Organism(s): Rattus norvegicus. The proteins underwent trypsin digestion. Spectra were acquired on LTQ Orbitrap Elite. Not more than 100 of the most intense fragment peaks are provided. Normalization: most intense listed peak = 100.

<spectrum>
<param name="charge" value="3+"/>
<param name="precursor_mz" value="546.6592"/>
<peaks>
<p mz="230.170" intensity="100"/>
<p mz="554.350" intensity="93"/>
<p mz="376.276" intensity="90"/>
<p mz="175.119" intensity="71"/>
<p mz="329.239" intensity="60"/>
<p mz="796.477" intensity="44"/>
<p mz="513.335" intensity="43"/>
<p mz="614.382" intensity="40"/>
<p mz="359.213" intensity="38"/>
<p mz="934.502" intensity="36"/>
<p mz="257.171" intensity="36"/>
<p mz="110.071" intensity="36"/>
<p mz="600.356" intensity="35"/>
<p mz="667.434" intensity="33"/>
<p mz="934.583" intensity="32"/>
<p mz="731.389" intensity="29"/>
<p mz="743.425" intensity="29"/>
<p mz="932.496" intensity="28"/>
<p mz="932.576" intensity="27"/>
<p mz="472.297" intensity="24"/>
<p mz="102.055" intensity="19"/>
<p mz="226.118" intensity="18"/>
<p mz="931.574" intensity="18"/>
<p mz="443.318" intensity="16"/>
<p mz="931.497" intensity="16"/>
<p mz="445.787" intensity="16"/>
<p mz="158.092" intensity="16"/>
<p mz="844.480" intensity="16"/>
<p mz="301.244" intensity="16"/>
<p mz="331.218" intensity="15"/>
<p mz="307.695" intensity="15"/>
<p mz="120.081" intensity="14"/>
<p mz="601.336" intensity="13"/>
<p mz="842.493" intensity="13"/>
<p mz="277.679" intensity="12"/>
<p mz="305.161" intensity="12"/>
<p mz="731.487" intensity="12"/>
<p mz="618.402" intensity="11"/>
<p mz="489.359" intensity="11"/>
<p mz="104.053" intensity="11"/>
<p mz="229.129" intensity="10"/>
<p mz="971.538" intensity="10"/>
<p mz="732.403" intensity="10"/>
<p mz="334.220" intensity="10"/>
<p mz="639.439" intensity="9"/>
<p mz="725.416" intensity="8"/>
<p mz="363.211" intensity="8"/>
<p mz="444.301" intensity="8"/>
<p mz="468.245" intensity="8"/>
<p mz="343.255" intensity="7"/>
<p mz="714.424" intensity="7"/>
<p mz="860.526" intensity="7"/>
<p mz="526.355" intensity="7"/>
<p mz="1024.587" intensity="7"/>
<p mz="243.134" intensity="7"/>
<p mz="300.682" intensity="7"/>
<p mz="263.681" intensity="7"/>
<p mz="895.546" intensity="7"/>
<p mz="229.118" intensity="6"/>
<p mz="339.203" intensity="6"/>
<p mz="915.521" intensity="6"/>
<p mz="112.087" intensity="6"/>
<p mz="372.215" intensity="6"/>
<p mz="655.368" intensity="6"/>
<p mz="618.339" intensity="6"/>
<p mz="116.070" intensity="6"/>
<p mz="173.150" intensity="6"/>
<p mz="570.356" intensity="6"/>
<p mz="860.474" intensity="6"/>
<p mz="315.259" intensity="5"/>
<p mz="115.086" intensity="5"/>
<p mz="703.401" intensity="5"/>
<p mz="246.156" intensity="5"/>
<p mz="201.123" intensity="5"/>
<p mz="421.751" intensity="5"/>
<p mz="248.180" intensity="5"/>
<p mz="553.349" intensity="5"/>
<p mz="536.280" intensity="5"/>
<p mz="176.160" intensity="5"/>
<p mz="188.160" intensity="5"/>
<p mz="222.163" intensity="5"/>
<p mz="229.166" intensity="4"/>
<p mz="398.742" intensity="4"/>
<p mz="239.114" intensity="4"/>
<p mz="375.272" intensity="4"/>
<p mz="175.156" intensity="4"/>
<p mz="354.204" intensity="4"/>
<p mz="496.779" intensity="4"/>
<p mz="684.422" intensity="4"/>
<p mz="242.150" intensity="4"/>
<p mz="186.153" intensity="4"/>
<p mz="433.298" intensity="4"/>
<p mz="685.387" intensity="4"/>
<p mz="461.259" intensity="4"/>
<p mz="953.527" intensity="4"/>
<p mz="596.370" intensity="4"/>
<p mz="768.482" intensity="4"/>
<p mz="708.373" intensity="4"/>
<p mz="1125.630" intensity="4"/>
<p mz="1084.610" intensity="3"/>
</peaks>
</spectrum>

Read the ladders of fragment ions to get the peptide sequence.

In neutral form, the 3+ precursor at m/z 546.6592 has a mass of 1636.956 Da.

y series, reading in from the C-terminus, initial value water plus a proton (19.018):
y1 376.276: +357.258 = K(+229.16)
y2 513.335: +137.059 = H
y3 614.382: +101.047 = T
y4 743.425: +129.043 = E
y5 842.493: +99.068 = V
y6 971.538: +129.045 = E
y7 1084.610: +113.072 = L/I
How far from the last y ion to MH+? 553.35 = a gap that this step does not resolve

b ions: N-terminus first, starting mass one proton (1.007):
b1 329.239: +328.232 = V with the terminal +229.16
b3 554.350: +225.111 = a mass that would fit P + Q
b4 667.434: +113.084 = L/I
b5 796.477: +129.043 = E
b6 895.546: +99.069 = V
b7 1024.587: +129.041 = E
b8 1125.630: +101.043 = T
How far from the last b ion to MH+ minus water? 494.32 = a mass that would fit H + K(+229.16)

From these steps alone: (+229.16)-V<225.111>LEVETHK(+229.16). L stands for leucine or isoleucine, which have the same mass.

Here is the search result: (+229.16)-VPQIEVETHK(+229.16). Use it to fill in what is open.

PQ accounts for the 225.111 gap (calc. 225.111).
The whole peptide comes to 1636.955 Da, against 1636.956 measured.

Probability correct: 99%
Peak labels:
  376.28 y1
  513.34 y2
  257.17 y2++
  614.38 y3
  307.70 y3++
  743.43 y4
  372.22 y4++
  842.49 y5
  421.75 y5++
  971.54 y6
  1084.61 y7
  655.37 y9++
  329.24 b1
  554.35 b3
  667.43 b4
  796.48 b5
  895.55 b6
  1024.59 b7
  1125.63 b8
  596.37 y3-H2O
  725.42 y4-H2O
  363.21 y4-H2O++
  953.53 y6-H2O
  301.24 a1
  526.36 a3
  639.44 a4
  768.48 a5
  201.12 internal EV-CO
  226.12 internal PQ
  229.12 internal EV
  239.11 internal TH
  242.15 internal QI
  243.13 internal IE
  339.20 internal PQI
  468.25 internal PQIE
  102.06 Imm-E
  110.07 Imm-H
  230.17 whole tag